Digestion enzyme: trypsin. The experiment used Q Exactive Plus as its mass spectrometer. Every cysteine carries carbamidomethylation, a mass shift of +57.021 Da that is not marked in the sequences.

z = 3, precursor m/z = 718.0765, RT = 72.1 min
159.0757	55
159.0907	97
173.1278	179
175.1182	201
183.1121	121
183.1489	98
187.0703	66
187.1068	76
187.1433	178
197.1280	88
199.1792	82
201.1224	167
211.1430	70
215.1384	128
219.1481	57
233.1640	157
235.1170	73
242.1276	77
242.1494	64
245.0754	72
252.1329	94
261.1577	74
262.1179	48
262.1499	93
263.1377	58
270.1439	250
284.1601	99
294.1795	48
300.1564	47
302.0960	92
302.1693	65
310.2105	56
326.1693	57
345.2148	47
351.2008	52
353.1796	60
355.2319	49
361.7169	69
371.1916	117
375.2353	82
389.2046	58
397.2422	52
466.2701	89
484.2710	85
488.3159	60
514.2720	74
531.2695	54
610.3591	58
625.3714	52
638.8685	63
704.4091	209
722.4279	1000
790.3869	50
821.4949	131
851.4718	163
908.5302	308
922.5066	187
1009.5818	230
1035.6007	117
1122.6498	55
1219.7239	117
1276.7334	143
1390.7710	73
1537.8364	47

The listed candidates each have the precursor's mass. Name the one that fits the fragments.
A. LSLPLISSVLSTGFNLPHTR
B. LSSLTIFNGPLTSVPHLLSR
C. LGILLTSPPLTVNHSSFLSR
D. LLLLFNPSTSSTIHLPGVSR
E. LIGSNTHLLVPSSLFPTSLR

B (LSSLTIFNGPLTSVPHLLSR). The counts of b and y ions that match are 2 for A, 18 for B, 3 for C, 2 for D and 2 for E.

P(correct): 0.99
Annotated peaks: 175.12 = y1; 262.15 = y2; 375.24 = y3; 488.32 = y4; 625.37 = y5; 722.43 = y6; 361.72 = y6++; 821.49 = y7; 908.53 = y8; 1009.58 = y9; 1122.65 = y10; 1219.72 = y11; 610.36 = y11++; 1276.73 = y12; 638.87 = y12++; 1390.77 = y13; 1537.84 = y14; 201.12 = b2; 704.41 = y6-H2O; 183.11 = b2-H2O; 270.14 = b3-H2O; 484.27 = b5-H2O; 173.13 = a2; 183.15 = internal PL-CO; 187.11 = internal SV; 187.14 = internal LT-CO; 197.13 = internal VP; 211.14 = internal PL; 215.14 = internal LT; 233.16 = internal IF-CO; 235.12 = internal PH; 261.16 = internal IF; 262.12 = internal FN; 284.16 = internal SVP; 302.17 = internal SLT; 389.20 = internal SSLT